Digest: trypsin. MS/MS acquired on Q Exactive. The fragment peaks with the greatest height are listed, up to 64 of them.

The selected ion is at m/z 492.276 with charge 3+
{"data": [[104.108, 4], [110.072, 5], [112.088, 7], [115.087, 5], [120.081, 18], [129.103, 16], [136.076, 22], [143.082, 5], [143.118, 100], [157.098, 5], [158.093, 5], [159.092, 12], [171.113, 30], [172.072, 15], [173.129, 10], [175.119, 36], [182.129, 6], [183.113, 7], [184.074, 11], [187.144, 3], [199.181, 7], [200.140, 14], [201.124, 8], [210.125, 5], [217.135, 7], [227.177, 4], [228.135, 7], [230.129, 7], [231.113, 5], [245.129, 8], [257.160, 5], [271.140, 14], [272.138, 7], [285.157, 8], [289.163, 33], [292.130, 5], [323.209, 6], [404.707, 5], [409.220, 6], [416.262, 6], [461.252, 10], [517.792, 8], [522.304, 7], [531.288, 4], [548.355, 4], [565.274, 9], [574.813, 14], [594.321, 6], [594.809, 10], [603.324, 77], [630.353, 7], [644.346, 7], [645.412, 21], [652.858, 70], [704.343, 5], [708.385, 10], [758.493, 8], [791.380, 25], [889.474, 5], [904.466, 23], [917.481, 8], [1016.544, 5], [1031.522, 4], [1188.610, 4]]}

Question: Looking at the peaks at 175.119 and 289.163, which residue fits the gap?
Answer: It works out to 114.044, which fits asparagine (N) (residue mass 114.043).

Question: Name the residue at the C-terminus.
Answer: That is arginine (R).

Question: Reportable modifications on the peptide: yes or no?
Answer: None.

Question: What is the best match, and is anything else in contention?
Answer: GLVGNIISRFENR - secure, 99%

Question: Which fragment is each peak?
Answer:
175.119	y1
289.163	y2
565.274	y4
404.707	y6++
461.252	y7++
517.792	y8++
574.813	y9++
603.324	y10++
652.858	y11++
171.113	b2
158.093	y1-NH3
272.138	y2-NH3
704.343	y5-NH3
791.380	y6-NH3
904.466	y7-NH3
1188.610	y10-NH3
594.321	y10-H2O++
594.809	y10-NH3++
644.346	y11-NH3++
143.118	a2
129.103	int VG-CO
157.098	int VG
172.072	int GN
173.129	int IS-CO
183.113	int IS-H2O
199.181	int II-CO
200.140	int NI-CO
201.124	int IS
227.177	int II
228.135	int NI
271.140	int VGN
285.157	int GNI
112.088	Imm-R-NH3
120.081	Imm-F

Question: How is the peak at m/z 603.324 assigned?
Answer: m/z 603.324 is due to y10++, that is, the last 10 residues (GNIISRFENR), charge 2+.

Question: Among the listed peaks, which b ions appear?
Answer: b2.

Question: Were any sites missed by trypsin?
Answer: 1, on the C-terminal side of R9.